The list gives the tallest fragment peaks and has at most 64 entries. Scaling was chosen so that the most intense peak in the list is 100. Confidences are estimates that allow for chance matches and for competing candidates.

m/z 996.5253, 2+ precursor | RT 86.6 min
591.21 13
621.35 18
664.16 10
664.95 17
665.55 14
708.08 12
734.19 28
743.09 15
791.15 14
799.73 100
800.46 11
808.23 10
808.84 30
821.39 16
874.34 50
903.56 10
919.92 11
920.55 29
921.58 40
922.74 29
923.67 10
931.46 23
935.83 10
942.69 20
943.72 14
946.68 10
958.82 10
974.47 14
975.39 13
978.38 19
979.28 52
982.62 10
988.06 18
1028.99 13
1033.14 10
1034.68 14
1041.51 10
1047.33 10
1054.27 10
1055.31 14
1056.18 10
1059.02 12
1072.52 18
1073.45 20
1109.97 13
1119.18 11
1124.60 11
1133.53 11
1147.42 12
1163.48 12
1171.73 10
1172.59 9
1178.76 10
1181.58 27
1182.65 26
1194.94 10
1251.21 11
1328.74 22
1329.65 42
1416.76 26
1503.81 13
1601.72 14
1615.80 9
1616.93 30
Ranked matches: {"(+304.21)-SAGTSLVNFFSSLMNL": 0.99}
Mods: a TMTpro tag on the N-terminus
Molecular formula: C83[13C]7H143N19[15N]2O27S
Calculated mass: 1991.0359 Da
Precursor mass error: +0.1 ppm
Explained intensity: 15%
Bond coverage: 7 of 15
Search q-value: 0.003
Protein match: Apolipoprotein A-II (Apoa2, P09813)
Protein positions: 78-93
Cleavage: one end was not made by the enzyme
Interpreted peaks: 621.35 (b4); 821.39 (b6); 920.55 (b7); 1034.68 (b8); 1072.52 (y9); 1171.73 (y10); 1172.59 (y10+i); 1181.58 (b9); 1328.74 (b10); 1615.80 (b13)

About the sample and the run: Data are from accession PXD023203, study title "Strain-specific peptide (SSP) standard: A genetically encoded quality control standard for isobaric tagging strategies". The sample derives from Mus musculus. Mouse liver proteins digested with trypsin, peptides labelled with TMTpro 16-plex, pooled 1:1 across channels, C18 SPE; Orbitrap Eclipse LC-MS with hrMS2, SPS-MS3 or RTS-MS3 acquisition, with or without FAIMS. Conditions of this sample: material: liver; mixed channels: liver from 8 mouse strains (129S1/SvImJ, A/J, C57BL/6J, CAST/EiJ, NOD/ShiLtJ, NZO/HlLtJ, PWK/PhJ, WSB/EiJ). For digestion, trypsin was used. These are CID spectra acquired on Orbitrap Eclipse. Fragment m/z values are accurate only to about 0.5.